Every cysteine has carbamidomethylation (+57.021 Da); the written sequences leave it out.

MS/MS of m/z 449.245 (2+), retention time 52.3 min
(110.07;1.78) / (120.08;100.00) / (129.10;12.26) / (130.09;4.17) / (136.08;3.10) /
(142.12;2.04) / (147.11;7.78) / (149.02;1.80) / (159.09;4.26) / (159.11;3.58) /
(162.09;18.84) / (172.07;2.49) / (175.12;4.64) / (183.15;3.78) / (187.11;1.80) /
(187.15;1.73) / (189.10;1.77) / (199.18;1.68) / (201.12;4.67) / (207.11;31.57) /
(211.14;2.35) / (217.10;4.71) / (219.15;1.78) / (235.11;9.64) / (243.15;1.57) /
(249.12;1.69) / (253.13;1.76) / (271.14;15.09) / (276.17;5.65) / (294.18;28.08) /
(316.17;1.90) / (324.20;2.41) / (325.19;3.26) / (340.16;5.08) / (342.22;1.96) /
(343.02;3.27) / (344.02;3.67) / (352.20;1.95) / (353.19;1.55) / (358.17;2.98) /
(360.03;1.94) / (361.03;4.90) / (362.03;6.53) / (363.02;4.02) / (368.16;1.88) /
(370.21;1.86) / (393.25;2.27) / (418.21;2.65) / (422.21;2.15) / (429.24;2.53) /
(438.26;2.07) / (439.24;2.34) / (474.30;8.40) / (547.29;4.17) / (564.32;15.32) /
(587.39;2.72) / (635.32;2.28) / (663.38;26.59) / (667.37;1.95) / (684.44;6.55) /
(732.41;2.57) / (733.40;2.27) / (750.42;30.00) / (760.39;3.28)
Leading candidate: FSVNGVFK
Chance of being right: 0.99
Formula: C43H64N10O11
Theoretical neutral mass: 896.4756 Da
Residues the ladder does not order: N4-G5
Fragment ions:
F immonium: 120.08
y1-H2O: 129.10
y1-NH3: 130.09
y1: 147.11
SV-CO internal: 159.11
NG internal: 172.07
SV internal: 187.11
a2: 207.11
b2-H2O: 217.10
b2: 235.11
VNG internal: 271.14
y2-H2O: 276.17
y2: 294.18
b3-H2O: 316.17
SVNG internal: 358.17
y3: 393.25
NGVF internal: 418.21
y5-NH3: 547.29
y5: 564.32
y6: 663.38
y7-H2O: 732.41
y7: 750.42

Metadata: Sampled organism(s): Homo sapiens. Fragment ions were generated by HCD.